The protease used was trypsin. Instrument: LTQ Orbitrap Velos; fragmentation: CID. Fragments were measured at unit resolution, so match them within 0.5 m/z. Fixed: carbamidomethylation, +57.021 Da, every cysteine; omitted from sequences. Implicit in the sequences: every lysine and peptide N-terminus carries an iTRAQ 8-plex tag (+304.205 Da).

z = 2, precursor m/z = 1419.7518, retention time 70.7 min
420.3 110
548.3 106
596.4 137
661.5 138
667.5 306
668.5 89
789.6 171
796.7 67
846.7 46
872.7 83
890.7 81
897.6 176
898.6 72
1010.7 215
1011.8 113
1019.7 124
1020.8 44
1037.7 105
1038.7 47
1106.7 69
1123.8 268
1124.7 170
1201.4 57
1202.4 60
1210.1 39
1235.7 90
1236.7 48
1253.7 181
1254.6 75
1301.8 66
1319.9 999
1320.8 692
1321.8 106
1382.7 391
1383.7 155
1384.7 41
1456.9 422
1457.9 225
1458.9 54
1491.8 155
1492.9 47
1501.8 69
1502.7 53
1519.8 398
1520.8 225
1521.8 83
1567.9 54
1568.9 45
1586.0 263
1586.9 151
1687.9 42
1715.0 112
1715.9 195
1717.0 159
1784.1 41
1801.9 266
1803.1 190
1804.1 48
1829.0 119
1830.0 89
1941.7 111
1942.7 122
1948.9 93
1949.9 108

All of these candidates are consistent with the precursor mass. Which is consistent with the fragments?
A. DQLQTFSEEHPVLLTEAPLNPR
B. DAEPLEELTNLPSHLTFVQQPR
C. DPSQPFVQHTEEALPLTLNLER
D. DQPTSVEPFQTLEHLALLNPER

A, namely DQLQTFSEEHPVLLTEAPLNPR. Looking at matched b and y ions, we get 25 for A, 4 for B, 2 for C and 3 for D.

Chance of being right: 0.99
What each peak is: 1319.9 y12 | 1320.8 y12 iso1 | 1456.9 y13 | 1519.8 b10 | 1382.7 b9 | 667.5 y6 | 1123.8 y10 | 1801.9 y16 | 1586.0 y14 | 1457.9 y13 iso1 | 1520.8 b10 iso1 | 1010.7 y9 | 1715.9 b12 | 1803.1 y16 iso1 | 1253.7 b8 | 897.6 y8 | 789.6 b4 | 1717.0 b12 iso1 | 1491.8 a10 | 1383.7 b9 iso1 | 1586.9 y14 iso1 | 661.5 b3 | 596.4 y5 | 1019.7 b6-H2O | 1829.0 b13 | 1011.8 y9 iso1 | 1715.0 y15 | 420.3 b1 | 548.3 b2 | 1037.7 b6 | 1235.7 b8-H2O | 668.5 y6 iso1 | 1830.0 b13 iso1 | 890.7 b5 | 1254.6 b8 iso1 | 898.6 y8 iso1 | 1501.8 b10-H2O | 796.7 y7 | 1301.8 y12-H2O | 1201.4 y21-H2O(2+) | 1567.9 y14-H2O | 1038.7 b6 iso1 | 1020.8 b6-H2O iso1 | 1687.9 a12 | 1784.1 y16-H2O | 1210.1 y21(2+)